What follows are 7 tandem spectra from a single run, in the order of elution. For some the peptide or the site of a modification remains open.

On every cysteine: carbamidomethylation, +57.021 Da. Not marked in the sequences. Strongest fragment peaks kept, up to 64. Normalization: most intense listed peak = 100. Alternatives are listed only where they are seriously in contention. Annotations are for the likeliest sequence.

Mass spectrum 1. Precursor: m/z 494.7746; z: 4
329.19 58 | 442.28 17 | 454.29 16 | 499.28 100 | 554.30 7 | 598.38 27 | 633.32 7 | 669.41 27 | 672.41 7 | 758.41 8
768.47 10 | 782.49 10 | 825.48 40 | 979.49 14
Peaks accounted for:
y3 329.19
y7 669.41
y4 442.28
y8 782.49
First choice: ATVQEM[Oxidation]KDKFIAVGLGPR
Estimated probability: 60%
Precursor neutral mass: 1975.069 Da

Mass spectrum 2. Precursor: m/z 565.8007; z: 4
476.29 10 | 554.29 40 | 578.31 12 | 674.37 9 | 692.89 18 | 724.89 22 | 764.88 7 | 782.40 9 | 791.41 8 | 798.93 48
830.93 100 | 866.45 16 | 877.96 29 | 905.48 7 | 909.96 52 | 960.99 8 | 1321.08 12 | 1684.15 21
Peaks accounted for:
y15^2 830.93
y17^2 909.96
y15-CH4SO^2 798.93
y15^3 554.29
y17-CH4SO^2 877.96
y13^2 724.89
y13-CH4SO^2 692.89
y16^2 866.45
y4 476.29
y14^2 782.40
First choice: NILTSAPDGNREAAM[Oxidation]KVLTSR
Estimated probability: 90%
Molecular formula: C93H162N30O33S; Theoretical neutral mass: 2259.1641 Da; Share of listed intensity explained: 80%; Precursor neutral mass: 2259.174 Da

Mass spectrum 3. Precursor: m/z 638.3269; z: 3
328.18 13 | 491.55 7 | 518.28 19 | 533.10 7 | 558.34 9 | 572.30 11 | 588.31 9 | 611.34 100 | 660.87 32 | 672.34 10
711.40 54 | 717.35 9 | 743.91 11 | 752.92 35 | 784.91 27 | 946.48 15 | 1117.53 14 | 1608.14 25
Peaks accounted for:
y12^2 611.34
y14^2 711.40
y13^2 660.87
y15^2 784.91
y10^2 518.28
First choice: ESQM[Oxidation]TVSVTGATGFIGRR
Estimated probability: 90%
Molecular formula: C79H133N25O28S; Theoretical neutral mass: 1911.9473 Da; Share of listed intensity explained: 57%; Precursor neutral mass: 1911.959 Da

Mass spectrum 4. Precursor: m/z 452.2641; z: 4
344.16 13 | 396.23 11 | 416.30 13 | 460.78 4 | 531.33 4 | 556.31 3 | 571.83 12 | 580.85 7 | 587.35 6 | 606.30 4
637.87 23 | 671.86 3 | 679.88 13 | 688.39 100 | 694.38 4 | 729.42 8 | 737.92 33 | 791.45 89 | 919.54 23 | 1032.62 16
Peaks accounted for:
y11^2 688.39
y6 791.45
y12^2 737.92
y10^2 637.87
y7 919.54
y8 1032.62
y11-NH3^2 679.88
int(TNQ) 344.16
y3 416.30
y9-H2O^2 571.83
y6^2 396.23
y12-NH3^2 729.42
y9^2 580.85
y5 694.38
y4 531.33
First choice: AFLVTNQLKPYDKLR
Estimated probability: 99%
Molecular formula: C84H136N22O22; Theoretical neutral mass: 1805.0200 Da; Share of listed intensity explained: 95%; Precursor neutral mass: 1805.027 Da

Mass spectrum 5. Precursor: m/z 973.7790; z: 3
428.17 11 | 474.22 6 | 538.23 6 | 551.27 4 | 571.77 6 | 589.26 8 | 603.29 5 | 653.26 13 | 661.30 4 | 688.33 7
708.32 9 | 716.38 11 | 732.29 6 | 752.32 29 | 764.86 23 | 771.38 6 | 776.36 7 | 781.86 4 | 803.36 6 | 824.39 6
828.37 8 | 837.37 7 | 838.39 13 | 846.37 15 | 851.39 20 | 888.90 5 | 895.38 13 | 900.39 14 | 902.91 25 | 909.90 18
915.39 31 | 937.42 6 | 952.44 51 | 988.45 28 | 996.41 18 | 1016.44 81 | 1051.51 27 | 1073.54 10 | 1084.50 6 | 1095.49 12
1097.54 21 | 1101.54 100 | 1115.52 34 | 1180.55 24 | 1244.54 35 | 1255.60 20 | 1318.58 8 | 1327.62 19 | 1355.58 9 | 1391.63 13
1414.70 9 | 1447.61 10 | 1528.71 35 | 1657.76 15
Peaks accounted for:
b10 1101.54
y8 1016.44
b18^2 952.44
b15 1528.71
y10 1244.54
y9 1115.52
y7 915.39
y6 752.32
y9-CH4SO 1051.51
b17^2 902.91
b11-H2O 1180.55
b15^2 764.86
b12 1255.60
y7-CH4SO 851.39
y11-CH4SO 1327.62
y16^2 909.90
b16-H2O 1657.76
b16^2 838.39
y5 653.26
y11 1391.63
b6 716.38
a10 1073.54
y5-CH4SO 589.26
y6-CH4SO 688.33
y4 538.23
b20^2 1084.50
int(PDSFR) 603.29
b10^2 551.27
First choice: LPDSFRPSSNPGTGDFEVTYVDDTM[Oxidation]R
Estimated probability: 90%
Molecular formula: C125H187N33O46S; Theoretical neutral mass: 2918.3029 Da; Share of listed intensity explained: 73%; Precursor neutral mass: 2918.315 Da

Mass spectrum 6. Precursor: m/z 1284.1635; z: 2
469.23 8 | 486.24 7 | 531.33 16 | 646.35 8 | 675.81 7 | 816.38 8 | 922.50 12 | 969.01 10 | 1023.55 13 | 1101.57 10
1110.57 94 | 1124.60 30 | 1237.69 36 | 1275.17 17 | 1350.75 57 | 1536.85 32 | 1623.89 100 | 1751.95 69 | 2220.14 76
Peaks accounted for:
y13 1623.89
y19^2 1110.57
y19 2220.14
y14 1751.95
y11 1350.75
y10 1237.69
y12 1536.85
y9 1124.60
precursor-H2O^2 1275.17
y4 531.33
y8 1023.55
y7 922.50
y16^2 969.01
y19-H2O^2 1101.57
y5 646.35
b8 816.38
First choice: FSLPADNAQSWLLTTYLDKDIR
Estimated probability: 99%
Molecular formula: C117H179N29O36; Theoretical neutral mass: 2566.3068 Da; Share of listed intensity explained: 96%; Precursor neutral mass: 2566.312 Da

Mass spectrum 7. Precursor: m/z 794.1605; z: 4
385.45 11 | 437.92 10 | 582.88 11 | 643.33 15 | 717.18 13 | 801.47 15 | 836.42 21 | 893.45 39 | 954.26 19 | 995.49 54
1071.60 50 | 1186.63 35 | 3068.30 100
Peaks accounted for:
y18^2 995.49
y9 1071.60
y16^2 893.45
y10 1186.63
y15^2 836.42
b6 643.33
First choice: SIIEEALVTVEGFNGGEEIDPVKLDGTWR
Estimated probability: 60%
Precursor neutral mass: 3172.613 Da

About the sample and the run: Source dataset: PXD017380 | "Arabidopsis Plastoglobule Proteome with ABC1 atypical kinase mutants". The analysed material came from Arabidopsis thaliana. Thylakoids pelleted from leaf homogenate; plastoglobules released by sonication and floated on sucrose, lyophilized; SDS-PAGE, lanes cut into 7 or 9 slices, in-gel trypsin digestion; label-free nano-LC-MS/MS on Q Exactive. The sample was digested using trypsin. The mass spectrometer used for acquisition was Q Exactive.